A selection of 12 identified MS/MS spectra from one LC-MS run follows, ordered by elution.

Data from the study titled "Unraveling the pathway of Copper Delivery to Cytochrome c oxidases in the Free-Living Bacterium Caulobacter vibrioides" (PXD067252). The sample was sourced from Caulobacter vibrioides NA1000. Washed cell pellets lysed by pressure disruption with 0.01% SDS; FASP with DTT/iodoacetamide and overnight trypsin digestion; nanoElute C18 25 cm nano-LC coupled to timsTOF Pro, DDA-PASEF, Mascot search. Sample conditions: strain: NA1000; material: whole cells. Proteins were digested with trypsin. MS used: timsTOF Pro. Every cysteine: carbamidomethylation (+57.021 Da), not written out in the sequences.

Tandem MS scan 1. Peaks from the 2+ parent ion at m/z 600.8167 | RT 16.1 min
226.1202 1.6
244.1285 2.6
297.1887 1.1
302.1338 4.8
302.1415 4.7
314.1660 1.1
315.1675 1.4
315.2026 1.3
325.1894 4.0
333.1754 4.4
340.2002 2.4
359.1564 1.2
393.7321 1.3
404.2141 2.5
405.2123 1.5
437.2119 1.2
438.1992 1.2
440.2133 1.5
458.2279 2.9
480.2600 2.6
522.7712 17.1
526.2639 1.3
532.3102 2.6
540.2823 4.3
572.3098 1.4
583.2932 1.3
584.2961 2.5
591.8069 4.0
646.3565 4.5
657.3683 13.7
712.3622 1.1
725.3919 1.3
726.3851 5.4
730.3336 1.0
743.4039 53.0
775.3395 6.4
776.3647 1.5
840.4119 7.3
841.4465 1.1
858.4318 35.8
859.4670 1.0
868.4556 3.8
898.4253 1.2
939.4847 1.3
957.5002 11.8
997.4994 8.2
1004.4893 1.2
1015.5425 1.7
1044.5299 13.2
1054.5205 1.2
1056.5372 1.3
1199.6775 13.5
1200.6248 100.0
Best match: GVSVDPNKAEGK
Reliability: 99%
Alternative assignments: none
Modified residues: none
Formula: C50H85N15O19
Precursor neutral mass: 1199.619 Da
Residues the ladder does not order: none
Ions assigned: [(1200.6248, "precursor"), (743.4039, "y7"), (858.4318, "y8"), (522.7712, "y10^2"), (1044.5299, "y10"), (957.5002, "y9"), (997.4994, "b10"), (840.4119, "y8-H2O"), (726.3851, "y7-NH3"), (302.1338, "internal SVD"), (646.3565, "y6"), (333.1754, "y3"), (540.2823, "internal PNKAE"), (325.1894, "b4-H2O"), (591.8069, "precursor-H2O^2"), (868.4556, "b9"), (458.2279, "b5"), (532.3102, "y5"), (244.1285, "b3"), (404.2141, "y4"), (340.2002, "internal PNK"), (226.1202, "b3-H2O"), (440.2133, "b5-H2O"), (315.1675, "y3-H2O"), (572.3098, "y11^2"), (725.3919, "y7-H2O"), (939.4847, "y9-H2O"), (1054.5205, "b11")]

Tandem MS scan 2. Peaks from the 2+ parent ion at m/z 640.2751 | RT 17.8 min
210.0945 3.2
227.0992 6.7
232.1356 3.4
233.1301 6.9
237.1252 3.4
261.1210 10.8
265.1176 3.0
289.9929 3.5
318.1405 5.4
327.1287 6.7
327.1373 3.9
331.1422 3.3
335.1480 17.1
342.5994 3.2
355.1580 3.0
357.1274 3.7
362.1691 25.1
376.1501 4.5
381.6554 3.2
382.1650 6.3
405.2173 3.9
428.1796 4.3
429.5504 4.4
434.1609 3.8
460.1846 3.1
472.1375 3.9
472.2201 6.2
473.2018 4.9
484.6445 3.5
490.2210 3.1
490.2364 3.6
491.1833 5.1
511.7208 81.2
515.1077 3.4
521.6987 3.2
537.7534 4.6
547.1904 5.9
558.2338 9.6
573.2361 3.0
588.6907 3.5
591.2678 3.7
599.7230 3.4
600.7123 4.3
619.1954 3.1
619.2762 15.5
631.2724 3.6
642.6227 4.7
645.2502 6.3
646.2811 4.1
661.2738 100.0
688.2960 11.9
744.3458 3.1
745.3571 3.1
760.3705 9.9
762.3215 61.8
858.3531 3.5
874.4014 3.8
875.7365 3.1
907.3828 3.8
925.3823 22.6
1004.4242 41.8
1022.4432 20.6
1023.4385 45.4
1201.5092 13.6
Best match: AGEPYTPNDCR
Reliability: 99%
Alternative assignments: none
Modified residues: only the fixed ones
Formula: C52H78N16O20S
Precursor neutral mass: 1278.536 Da
Residues the ladder does not order: A1-E3, P7-D9, C10-R11
Ions assigned: [(661.2738, "y5"), (511.7208, "y8^2"), (762.3215, "y6"), (1004.4242, "y8-H2O"), (362.1691, "internal PYT"), (925.3823, "y7"), (1022.4432, "y8"), (335.1480, "y2"), (619.2762, "b6"), (688.2960, "internal PYTPND"), (327.1287, "internal PND"), (547.1904, "y4-NH3"), (428.1796, "internal TPND"), (907.3828, "y7-H2O"), (631.2724, "precursor-H2O^2"), (237.1252, "internal YT-CO"), (331.1422, "y5^2"), (265.1176, "internal YT"), (355.1580, "b4")]

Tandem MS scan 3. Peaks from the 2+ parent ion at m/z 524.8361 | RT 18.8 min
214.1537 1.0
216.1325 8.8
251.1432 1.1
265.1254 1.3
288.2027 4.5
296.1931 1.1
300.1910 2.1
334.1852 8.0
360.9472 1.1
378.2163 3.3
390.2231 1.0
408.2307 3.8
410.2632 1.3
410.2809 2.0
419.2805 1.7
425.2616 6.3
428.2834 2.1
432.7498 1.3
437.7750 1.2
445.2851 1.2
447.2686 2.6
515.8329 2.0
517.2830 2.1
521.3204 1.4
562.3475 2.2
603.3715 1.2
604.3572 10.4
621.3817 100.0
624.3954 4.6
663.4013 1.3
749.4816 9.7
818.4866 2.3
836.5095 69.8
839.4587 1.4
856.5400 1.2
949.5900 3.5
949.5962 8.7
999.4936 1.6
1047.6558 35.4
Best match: VLSKPVHLR
Reliability: 99%
Alternative assignments: none
Modified residues: none
Formula: C48H85N15O11
Precursor neutral mass: 1047.658 Da
Residues the ladder does not order: P5-V6
Ions assigned: [(621.3817, "y5"), (836.5095, "y7"), (604.3572, "y5-NH3"), (749.4816, "y6"), (216.1325, "internal SK"), (949.5962, "y8"), (334.1852, "internal PVH"), (425.2616, "y3"), (288.2027, "y2"), (408.2307, "y3-NH3"), (447.2686, "internal PVHL"), (428.2834, "b4"), (300.1910, "b3"), (515.8329, "precursor-H2O^2"), (856.5400, "b8-H2O"), (437.7750, "b8^2")]

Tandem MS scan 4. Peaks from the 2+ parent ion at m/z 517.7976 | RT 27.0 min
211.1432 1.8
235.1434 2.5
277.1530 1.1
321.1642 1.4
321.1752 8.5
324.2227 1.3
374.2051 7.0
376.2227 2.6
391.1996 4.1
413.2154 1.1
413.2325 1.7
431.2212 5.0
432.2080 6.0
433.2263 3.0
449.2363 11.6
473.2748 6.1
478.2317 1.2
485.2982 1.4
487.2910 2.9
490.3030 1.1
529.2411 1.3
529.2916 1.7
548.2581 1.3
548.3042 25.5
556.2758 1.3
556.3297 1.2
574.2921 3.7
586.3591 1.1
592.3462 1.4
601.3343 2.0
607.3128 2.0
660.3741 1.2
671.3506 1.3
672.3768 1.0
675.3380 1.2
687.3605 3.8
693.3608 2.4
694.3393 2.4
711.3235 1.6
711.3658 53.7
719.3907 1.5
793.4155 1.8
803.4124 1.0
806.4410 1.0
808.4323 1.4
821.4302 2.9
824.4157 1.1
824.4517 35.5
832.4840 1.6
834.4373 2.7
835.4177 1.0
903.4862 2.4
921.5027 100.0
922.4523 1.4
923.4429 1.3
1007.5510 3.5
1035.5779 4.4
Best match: IPIYVQSSK
Reliability: 99%
Alternative assignments: none
Modified residues: none
Formula: C48H79N11O14
Precursor neutral mass: 1033.581 Da
Residues the ladder does not order: S7-K9
Ions assigned: [(921.5027, "y8"), (711.3658, "y6"), (824.4517, "y7"), (548.3042, "y5"), (449.2363, "y4"), (321.1752, "y3"), (374.2051, "internal PIY"), (473.2748, "internal PIYV"), (432.2080, "y4-NH3"), (431.2212, "y4-H2O"), (391.1996, "internal YVQ"), (487.2910, "b4"), (376.2227, "internal IYV"), (693.3608, "y6-H2O"), (903.4862, "y8-H2O"), (694.3393, "y6-NH3"), (601.3343, "internal PIYVQ"), (211.1432, "b2"), (324.2227, "b3"), (478.2317, "internal YVQS"), (586.3591, "b5"), (277.1530, "internal IY"), (806.4410, "y7-H2O")]

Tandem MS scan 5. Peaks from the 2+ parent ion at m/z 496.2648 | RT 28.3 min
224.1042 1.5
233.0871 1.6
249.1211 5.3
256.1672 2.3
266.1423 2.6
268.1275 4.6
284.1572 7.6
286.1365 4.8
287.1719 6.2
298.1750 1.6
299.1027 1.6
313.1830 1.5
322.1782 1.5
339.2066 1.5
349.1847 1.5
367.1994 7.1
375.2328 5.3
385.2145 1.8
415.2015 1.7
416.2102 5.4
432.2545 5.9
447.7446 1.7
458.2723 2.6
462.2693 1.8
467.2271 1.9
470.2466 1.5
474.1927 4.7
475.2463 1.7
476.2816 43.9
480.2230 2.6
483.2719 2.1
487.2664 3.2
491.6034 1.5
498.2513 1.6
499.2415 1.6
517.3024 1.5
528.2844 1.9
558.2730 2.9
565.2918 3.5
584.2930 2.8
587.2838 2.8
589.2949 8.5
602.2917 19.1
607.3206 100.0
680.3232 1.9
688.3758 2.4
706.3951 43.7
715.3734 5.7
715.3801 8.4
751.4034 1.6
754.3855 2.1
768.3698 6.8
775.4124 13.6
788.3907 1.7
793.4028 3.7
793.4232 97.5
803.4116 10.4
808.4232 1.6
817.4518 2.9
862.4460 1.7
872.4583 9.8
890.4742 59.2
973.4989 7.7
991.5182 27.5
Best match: TPSVMTLSR
Reliability: 99%
Alternative assignments: none
Modified residues: none
Formula: C41H74N12O14S
Precursor neutral mass: 990.515 Da
Residues the ladder does not order: L7-R9
Ions assigned: [(607.3206, "y5"), (793.4232, "y7"), (890.4742, "y8"), (476.2816, "y4"), (706.3951, "y6"), (991.5182, "precursor"), (775.4124, "y7-H2O"), (872.4583, "y8-H2O"), (284.1572, "internal PSV"), (367.1994, "b4-H2O"), (375.2328, "y3"), (286.1365, "b3"), (268.1275, "b3-H2O"), (487.2664, "precursor-H2O^2"), (458.2723, "y4-H2O"), (688.3758, "y6-H2O"), (385.2145, "b4"), (415.2015, "internal PSVM")]

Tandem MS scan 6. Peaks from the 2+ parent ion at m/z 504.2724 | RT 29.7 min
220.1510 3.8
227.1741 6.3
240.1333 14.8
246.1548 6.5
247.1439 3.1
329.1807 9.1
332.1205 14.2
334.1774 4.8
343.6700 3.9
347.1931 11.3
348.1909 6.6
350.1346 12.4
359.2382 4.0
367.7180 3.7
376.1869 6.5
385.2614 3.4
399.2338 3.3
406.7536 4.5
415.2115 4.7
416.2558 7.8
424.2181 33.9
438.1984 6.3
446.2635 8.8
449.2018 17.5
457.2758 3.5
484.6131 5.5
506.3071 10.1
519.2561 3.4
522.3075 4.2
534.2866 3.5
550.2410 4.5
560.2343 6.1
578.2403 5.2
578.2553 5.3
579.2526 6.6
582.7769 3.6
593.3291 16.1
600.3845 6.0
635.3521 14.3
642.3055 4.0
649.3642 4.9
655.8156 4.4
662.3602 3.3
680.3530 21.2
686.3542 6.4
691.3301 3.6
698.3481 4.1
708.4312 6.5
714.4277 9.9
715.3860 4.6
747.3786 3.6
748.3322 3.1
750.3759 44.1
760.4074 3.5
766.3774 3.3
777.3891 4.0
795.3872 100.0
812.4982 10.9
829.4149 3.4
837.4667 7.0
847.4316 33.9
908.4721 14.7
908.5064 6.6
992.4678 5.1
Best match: VIDSFVEKA
Reliability: 99%
Alternative assignments: none
Modified residues: none
Formula: C46H74N10O15
Precursor neutral mass: 1006.530 Da
Residues the ladder does not order: E7-A9
Ions assigned: [(795.3872, "y7"), (680.3530, "y6"), (449.2018, "internal DSFV"), (593.3291, "y5"), (908.4721, "y8"), (350.1346, "internal DSF"), (347.1931, "y3"), (329.1807, "y3-H2O"), (446.2635, "y4"), (376.1869, "internal FVE"), (334.1774, "internal SFV")]

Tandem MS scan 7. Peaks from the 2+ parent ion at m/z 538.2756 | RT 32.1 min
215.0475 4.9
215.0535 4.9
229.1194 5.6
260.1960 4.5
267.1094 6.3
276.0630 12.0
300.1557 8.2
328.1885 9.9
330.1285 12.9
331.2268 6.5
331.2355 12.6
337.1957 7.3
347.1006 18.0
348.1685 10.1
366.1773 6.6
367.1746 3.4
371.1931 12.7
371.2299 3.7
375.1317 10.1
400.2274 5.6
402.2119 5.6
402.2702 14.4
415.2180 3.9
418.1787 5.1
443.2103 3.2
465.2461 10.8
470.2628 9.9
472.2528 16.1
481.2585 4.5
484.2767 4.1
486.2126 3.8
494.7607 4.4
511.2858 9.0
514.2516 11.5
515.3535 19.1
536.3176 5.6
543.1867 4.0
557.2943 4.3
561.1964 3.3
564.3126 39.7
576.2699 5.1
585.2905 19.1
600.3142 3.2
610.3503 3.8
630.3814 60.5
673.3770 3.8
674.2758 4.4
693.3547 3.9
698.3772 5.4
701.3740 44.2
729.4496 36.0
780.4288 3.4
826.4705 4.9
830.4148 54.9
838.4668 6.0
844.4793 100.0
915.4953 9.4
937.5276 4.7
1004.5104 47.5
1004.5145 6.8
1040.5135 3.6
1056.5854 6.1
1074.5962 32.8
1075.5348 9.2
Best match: ACDVDLAALK
Reliability: 99%
Alternative assignments: none
Modified residues: only the fixed ones
Formula: C45H78N12O16S
Precursor neutral mass: 1074.537 Da
Residues the ladder does not order: L9-K10
Ions assigned: [(844.4793, "y8"), (630.3814, "y6"), (1004.5104, "y9"), (729.4496, "y7"), (515.3535, "y5"), (347.1006, "b3"), (402.2702, "y4"), (330.1285, "internal DVD"), (371.1931, "internal DLAA"), (331.2355, "y3"), (375.1317, "internal CDV"), (328.1885, "internal VDL"), (300.1557, "internal DLA"), (826.4705, "y8-H2O"), (260.1960, "y2"), (674.2758, "b6"), (543.1867, "b5-H2O"), (561.1964, "b5"), (443.2103, "internal DVDL")]

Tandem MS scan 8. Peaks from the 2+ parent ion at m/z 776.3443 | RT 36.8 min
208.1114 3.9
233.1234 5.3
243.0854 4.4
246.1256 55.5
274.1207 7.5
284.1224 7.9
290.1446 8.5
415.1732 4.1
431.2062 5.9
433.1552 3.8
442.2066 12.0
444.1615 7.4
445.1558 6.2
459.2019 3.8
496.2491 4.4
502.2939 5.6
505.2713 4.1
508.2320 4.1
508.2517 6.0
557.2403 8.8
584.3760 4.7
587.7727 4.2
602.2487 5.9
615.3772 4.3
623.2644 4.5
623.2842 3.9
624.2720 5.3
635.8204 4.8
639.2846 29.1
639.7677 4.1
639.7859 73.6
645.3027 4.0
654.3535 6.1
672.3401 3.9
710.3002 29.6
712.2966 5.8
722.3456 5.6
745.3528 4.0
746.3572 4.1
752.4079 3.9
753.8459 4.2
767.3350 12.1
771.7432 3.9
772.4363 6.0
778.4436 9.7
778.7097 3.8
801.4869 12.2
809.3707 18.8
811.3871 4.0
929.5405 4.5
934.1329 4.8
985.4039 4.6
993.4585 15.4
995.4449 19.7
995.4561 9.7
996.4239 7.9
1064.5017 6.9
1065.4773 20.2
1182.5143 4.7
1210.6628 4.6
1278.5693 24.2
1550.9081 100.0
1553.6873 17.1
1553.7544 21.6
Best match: CLPDAWVSDTEMK
Reliability: 99%
Alternative assignments: none
Modified residues: only the fixed ones
Formula: C66H102N16O23S2
Precursor neutral mass: 1550.674 Da
Residues the ladder does not order: C1-L2, P3-A5, T10-K13
Ions assigned: [(639.7859, "y11^2"), (246.1256, "a2"), (710.3002, "y6"), (1278.5693, "y11"), (995.4449, "y8"), (809.3707, "y7"), (767.3350, "precursor-H2O^2"), (557.2403, "b5"), (284.1224, "internal PDA"), (274.1207, "b2"), (508.2517, "y4"), (623.2644, "y5"), (433.1552, "internal SDTE")]

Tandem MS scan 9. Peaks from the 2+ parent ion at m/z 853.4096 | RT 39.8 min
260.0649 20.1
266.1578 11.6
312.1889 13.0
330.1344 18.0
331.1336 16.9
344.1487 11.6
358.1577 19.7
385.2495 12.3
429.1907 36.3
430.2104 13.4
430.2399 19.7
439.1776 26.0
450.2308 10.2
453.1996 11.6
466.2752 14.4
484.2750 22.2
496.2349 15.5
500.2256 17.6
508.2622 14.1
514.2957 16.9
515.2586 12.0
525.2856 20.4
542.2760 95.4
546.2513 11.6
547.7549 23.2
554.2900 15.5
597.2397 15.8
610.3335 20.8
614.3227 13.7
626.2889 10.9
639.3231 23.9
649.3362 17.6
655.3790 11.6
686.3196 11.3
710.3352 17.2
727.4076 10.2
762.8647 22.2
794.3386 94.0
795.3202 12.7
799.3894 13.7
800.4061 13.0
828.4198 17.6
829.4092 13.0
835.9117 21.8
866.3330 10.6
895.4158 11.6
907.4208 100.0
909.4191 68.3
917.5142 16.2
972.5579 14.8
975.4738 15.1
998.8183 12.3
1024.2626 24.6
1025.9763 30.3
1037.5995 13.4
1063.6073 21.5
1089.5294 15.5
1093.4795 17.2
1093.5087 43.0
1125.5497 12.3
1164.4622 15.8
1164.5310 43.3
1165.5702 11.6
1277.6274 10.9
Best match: VEEALAWIEESCAAK
Reliability: 90%
Alternative assignments: none
Modified residues: only the fixed ones
Formula: C74H116N18O26S
Precursor neutral mass: 1704.805 Da
Residues the ladder does not order: V1-E3, E9-K15
Ions assigned: [(907.4208, "y8"), (542.2760, "b5"), (794.3386, "y7"), (1164.5310, "y10"), (1093.5087, "y9"), (429.1907, "b4"), (639.3231, "y11^2"), (358.1577, "b3"), (799.3894, "b7"), (1277.6274, "y11")]

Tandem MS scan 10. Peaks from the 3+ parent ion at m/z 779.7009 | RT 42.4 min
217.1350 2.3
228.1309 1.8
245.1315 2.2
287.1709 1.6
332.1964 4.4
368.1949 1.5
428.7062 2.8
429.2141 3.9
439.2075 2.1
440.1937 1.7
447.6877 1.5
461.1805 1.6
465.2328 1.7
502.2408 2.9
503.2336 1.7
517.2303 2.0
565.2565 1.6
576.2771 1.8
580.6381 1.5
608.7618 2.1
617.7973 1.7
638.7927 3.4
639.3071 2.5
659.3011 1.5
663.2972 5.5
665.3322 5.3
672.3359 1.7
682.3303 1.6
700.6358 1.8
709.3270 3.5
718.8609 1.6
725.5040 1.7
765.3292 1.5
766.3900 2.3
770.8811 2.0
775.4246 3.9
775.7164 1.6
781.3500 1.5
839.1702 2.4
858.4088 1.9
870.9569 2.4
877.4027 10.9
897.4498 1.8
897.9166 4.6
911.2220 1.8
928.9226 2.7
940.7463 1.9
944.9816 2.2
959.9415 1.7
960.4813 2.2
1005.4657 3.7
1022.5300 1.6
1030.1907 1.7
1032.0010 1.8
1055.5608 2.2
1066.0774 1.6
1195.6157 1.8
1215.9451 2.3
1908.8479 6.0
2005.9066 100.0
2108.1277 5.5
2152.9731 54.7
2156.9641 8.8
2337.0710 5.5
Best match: AIFPNGGFVHFASDPDFVEDR
Reliability: 90%
Alternative assignments: none
Modified residues: none
Formula: C108H149N27O32
Precursor neutral mass: 2336.081 Da
Residues the ladder does not order: A1-I2, G6-D14, P15-D16, F17-R21
Ions assigned: [(2005.9066, "y18"), (2152.9731, "y19"), (877.4027, "y7"), (1908.8479, "y17"), (665.3322, "y5"), (897.9166, "y16^2"), (332.1964, "b3"), (439.2075, "y7^2"), (1022.5300, "b10-H2O")]

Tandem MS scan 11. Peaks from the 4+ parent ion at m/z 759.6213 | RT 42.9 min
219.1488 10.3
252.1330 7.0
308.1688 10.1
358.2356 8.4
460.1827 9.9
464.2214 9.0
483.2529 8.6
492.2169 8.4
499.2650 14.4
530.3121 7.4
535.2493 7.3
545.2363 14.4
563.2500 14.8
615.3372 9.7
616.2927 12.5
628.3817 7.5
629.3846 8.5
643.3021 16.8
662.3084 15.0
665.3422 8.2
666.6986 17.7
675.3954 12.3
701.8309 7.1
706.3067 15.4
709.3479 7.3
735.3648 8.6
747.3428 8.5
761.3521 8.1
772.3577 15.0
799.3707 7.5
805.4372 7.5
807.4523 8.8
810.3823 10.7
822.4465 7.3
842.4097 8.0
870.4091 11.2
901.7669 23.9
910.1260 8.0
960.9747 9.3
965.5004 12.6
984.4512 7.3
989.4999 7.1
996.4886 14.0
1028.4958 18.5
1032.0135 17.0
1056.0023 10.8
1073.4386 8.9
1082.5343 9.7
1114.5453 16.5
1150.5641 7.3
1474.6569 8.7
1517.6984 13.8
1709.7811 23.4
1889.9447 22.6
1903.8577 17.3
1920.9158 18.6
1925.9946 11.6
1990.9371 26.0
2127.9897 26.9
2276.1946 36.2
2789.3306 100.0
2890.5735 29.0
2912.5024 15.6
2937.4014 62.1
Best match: VFSGEAFAVHAPLPFAAHLGDEGAANHM(+15.99)R
Reliability: 90%
Alternative assignments: none
Modified residues: oxidation on M28
Formula: C136H199N39O39S
Precursor neutral mass: 3034.456 Da
Residues the ladder does not order: V1-F2, S3-V9, A11-L13, P14-A17, H18-L19, G20-E22, G23-R29
Ions assigned: [(2789.3306, "y27"), (2127.9897, "y20"), (1990.9371, "y19"), (1709.7811, "y16"), (662.3084, "y12^2"), (772.3577, "y7"), (1056.0023, "y20-NH3^2"), (219.1488, "a2"), (1073.4386, "y10")]

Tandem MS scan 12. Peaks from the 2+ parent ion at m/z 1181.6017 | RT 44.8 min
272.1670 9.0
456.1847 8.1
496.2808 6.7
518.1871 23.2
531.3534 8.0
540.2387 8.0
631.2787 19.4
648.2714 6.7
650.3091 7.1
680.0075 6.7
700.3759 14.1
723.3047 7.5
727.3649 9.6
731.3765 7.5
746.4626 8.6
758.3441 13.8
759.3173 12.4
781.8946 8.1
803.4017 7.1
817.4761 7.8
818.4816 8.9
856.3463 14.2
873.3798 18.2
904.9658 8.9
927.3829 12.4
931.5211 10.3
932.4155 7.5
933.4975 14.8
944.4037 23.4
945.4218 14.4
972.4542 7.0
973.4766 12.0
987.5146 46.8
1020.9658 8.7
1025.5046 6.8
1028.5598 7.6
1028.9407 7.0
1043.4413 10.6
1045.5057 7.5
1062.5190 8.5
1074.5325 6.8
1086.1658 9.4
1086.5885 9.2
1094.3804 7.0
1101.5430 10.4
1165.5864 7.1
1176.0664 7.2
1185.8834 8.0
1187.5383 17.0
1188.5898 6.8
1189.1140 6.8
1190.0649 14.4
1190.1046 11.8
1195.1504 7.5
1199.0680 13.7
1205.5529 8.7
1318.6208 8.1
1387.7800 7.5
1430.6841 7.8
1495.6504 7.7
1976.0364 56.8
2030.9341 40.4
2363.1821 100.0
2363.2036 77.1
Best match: DAAMELQNAPLYIDATGGISIAK
Reliability: 90%
Alternative assignments: none
Modified residues: none
Formula: C103H168N26O35S
Precursor neutral mass: 2361.189 Da
Residues the ladder does not order: D1-M4, P10-I13, A15-G18, I19-K23
Ions assigned: [(987.5146, "y19^2"), (944.4037, "b9"), (518.1871, "b5"), (631.2787, "b6"), (873.3798, "b8"), (856.3463, "b8-NH3"), (759.3173, "b7"), (927.3829, "b9-NH3"), (531.3534, "y5"), (817.4761, "y9"), (1430.6841, "b13"), (1028.5598, "y11-NH3")]